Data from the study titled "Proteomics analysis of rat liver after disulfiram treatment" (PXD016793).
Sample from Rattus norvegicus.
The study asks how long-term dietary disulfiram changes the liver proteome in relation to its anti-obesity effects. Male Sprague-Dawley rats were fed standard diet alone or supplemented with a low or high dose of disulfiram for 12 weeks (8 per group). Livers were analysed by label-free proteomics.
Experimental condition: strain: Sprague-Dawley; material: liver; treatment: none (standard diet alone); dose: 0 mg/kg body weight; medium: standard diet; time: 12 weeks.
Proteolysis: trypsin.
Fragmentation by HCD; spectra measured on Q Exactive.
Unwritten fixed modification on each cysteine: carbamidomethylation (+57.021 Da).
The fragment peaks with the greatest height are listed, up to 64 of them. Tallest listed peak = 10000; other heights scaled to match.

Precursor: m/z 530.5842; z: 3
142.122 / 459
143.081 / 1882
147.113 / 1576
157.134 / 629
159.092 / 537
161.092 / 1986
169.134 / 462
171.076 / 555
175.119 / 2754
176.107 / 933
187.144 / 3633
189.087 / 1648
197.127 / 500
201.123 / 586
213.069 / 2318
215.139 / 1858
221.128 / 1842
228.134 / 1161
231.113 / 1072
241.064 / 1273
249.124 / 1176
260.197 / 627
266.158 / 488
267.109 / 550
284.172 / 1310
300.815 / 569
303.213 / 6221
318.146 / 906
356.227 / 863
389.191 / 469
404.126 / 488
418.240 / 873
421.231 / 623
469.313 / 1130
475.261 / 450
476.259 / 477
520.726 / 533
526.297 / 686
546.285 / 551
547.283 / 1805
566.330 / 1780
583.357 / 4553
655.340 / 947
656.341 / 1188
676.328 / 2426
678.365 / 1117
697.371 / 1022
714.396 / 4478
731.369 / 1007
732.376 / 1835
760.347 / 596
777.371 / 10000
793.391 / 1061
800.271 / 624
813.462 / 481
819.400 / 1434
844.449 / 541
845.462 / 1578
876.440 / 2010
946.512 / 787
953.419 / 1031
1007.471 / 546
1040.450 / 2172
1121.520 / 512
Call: STFTLSCDGSLHHK - 0.99
Chemical formula: C67H104N20O23S | Calculated mass: 1588.7304 Da | Precursor error: +0.2 ppm | Explained intensity: 16% | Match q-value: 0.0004 | Protein match: Apolipoprotein B-100 (Apob, Q7TMA5) | Residues: 1384-1397 | Protein's organism: Rattus norvegicus | Residues whose order the peaks leave open: S1-T2, F3-L5, G9-L11
Assignments: y1 = 147.113 | y2 = 284.172 | y3 = 421.231 | y6 = 678.365 | y7 = 793.391 | y8 = 953.419 | y9 = 1040.450 | y9++ = 520.726 | b2 = 189.087 | y2-H2O = 266.158 | b2-H2O = 171.076 | b3-H2O = 318.146 | a2 = 161.092
Another precursor seems to contribute: KGVAINMVTEEDKR [z=3] - y1 = 175.119 | y2 = 303.213 | b4 = 356.227 | y3 = 418.240 | b5 = 469.313 | y4 = 547.283 | b6 = 583.357 | y5 = 676.328 | b7 = 714.396 | y6 = 777.371 | b8 = 813.462 | y7 = 876.440 | y8 = 1007.471 | y9 = 1121.520